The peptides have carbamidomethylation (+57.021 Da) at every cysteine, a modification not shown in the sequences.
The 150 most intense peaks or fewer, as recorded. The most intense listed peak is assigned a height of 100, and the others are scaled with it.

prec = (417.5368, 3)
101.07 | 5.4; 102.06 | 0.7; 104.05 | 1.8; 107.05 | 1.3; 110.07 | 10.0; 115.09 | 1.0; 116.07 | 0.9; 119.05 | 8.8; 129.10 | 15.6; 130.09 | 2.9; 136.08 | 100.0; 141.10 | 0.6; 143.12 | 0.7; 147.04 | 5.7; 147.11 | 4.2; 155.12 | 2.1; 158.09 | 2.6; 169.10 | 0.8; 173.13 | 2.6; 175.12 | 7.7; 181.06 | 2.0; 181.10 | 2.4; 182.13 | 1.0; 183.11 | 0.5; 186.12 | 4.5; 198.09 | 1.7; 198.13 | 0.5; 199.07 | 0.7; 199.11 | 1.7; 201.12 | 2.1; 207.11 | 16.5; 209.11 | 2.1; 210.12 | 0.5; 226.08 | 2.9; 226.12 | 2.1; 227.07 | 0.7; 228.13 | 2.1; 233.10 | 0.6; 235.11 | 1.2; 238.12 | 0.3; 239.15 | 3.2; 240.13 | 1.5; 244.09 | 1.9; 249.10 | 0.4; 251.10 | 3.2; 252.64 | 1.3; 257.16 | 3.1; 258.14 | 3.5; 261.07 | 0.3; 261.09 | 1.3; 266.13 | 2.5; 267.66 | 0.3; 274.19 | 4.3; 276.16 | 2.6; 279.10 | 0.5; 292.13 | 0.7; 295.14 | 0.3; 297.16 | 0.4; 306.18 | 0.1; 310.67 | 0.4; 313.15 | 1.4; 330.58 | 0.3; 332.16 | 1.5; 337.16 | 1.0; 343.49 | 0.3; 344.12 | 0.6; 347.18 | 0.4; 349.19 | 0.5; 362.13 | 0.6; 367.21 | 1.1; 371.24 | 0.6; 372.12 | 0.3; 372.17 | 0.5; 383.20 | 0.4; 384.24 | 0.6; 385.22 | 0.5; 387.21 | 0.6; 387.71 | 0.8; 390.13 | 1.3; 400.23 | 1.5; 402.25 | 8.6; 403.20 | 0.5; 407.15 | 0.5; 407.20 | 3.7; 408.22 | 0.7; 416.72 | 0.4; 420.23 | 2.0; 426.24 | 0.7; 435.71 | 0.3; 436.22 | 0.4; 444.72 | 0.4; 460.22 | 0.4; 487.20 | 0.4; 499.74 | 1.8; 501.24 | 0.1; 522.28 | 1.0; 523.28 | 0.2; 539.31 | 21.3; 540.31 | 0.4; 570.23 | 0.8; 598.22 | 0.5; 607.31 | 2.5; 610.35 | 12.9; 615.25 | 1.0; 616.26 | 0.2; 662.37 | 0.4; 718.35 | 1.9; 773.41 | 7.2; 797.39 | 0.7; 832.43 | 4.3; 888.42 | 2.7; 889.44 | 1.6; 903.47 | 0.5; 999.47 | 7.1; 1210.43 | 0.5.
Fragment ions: 101.07 (imm Q), 110.07 (imm H), 136.08 (imm Y), 158.09 (y1-NH3), 175.12 (y1), 207.11 (a2), 209.11 (AH internal), 228.13 (QV internal), 235.11 (b2), 244.09 (QD internal), 251.10 (DY-CO internal), 257.16 (y2-NH3), 266.13 (HQ internal), 274.19 (y2), 279.10 (DY internal), 292.13 (YQ internal), 297.16 (y5-NH3²⁺), 337.16 (AHQ internal), 384.24 (y3-H2O), 385.22 (y3-NH3), 387.21 (y6²⁺), 402.25 (y3), 444.72 (y7²⁺), 487.20 (DYAH internal), 499.74 (y8-H2O²⁺), 522.28 (y4-NH3), 523.28 (y4-NH3 13C), 539.31 (y4), 540.31 (y4 13C), 610.35 (y5), 773.41 (y6), 999.47 (y8-NH3)
Possible identities:
1. AYQDYAHQVR, high
Monoisotopic mass: 1249.5840 Da
Error: +3.7 ppm
Matched intensity: 64%
Backbone bonds with an ion: 8 of 9
Source protein: Serine hydroxymethyltransferase (glyA, A0A0B7GS79)
Residues: 338-347
Observed mass: 1249.589 Da
Likely co-fragmented peptide: YGKAPQSIMEK (3+, m/z 417.89): 147.11 (y1), 276.16 (y2), 349.19 (b3), 407.20 (y3), 420.23 (b4), 607.31 (y5), 832.43 (y7), 903.47 (y8)

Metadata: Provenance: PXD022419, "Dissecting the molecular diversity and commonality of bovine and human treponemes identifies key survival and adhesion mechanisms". Experimental condition: material: cell pellet. Enzyme: trypsin. The measurements were made on Q Exactive.